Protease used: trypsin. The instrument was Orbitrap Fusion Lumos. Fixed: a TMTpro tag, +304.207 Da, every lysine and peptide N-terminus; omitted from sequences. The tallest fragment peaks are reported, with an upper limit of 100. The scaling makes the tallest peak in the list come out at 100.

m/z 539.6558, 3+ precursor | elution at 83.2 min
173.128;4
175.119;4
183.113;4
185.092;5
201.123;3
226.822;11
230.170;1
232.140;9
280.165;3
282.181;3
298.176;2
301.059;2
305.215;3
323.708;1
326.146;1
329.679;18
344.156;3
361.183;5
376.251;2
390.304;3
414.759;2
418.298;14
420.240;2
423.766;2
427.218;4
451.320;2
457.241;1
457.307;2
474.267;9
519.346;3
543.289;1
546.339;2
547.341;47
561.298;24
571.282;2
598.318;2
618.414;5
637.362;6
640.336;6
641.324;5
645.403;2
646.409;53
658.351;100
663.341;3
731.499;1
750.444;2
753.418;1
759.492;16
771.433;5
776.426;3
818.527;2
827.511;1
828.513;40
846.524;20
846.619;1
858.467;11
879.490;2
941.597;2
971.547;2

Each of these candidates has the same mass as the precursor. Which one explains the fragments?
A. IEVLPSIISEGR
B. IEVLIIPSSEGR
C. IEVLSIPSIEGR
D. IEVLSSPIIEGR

Option C. Matched b and y ion counts: 10 for A, 9 for B, 15 for C and 12 for D.

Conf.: near certain, 99%
Ions assigned: 173.128 internal-LS-CO, 175.119 y1, 183.113 internal-LS-H2O, 185.092 internal-PS, 201.123 internal-LS, 232.140 y2, 280.165 internal-SIP-H2O, 298.176 internal-SIP, 305.215 whole tag, 329.679 y6++, 344.156 y3-NH3, 361.183 y3, 390.304 a1, 418.298 b1, 427.218 internal-PSIE, 457.241 y4-NH3, 474.267 y4, 519.346 a2, 543.289 y5-H2O, 547.341 b2, 561.298 y5, 618.414 a3, 640.336 y6-H2O, 641.324 y6-NH3, 646.409 b3, 658.351 y6, 731.499 a4, 753.418 y7-H2O, 759.492 b4, 771.433 y7, 818.527 a5, 828.513 b5-H2O, 846.524 b5, 858.467 y8, 941.597 b6-H2O, 971.547 y9